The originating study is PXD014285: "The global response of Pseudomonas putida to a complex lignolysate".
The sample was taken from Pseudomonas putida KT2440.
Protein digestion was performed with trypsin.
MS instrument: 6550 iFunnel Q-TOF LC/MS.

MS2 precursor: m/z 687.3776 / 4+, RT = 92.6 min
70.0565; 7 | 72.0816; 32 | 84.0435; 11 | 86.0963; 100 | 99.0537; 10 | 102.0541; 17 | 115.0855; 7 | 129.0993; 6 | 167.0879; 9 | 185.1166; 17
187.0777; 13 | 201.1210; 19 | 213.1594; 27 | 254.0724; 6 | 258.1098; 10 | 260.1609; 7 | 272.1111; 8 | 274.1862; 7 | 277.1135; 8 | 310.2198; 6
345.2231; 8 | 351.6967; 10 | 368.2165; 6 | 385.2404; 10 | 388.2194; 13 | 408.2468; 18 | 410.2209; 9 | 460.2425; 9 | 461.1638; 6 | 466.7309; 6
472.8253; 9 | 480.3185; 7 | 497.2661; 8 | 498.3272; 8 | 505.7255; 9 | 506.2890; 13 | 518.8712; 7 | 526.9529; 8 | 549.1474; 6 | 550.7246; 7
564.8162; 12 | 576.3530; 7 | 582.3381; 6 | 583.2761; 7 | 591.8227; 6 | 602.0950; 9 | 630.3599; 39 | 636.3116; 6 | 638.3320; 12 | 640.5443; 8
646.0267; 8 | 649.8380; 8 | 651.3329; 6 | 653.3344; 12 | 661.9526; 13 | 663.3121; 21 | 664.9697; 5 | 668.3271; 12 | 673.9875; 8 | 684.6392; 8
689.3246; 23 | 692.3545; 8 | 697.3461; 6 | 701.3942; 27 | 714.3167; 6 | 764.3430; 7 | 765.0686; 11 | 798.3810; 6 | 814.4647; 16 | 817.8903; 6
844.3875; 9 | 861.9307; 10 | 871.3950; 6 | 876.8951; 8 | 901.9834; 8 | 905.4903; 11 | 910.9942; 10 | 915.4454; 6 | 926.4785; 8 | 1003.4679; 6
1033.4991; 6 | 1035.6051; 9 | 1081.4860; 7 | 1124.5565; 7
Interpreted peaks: 86.0963 = L/I immonium; 630.3599 = y6; 72.0816 = V immonium; 213.1594 = b2; 701.3942 = y7; 102.0541 = E immonium; 814.4647 = y8; 84.0435 = E-H2O immonium; 385.2404 = b4; 460.2425 = y4; 498.3272 = b5; 345.2231 = y3; 576.3530 = y11-NH3(2+); 480.3185 = b5-H2O
Putative peptide: IVATLGPASNSPEVIEQLILAGLDVAR (80%); IVATLGPASNSPEVLEQLILAGLDVAR (10%)
The sequence fits with Ile and with Leu.
Precursor neutral mass: 2745.481 Da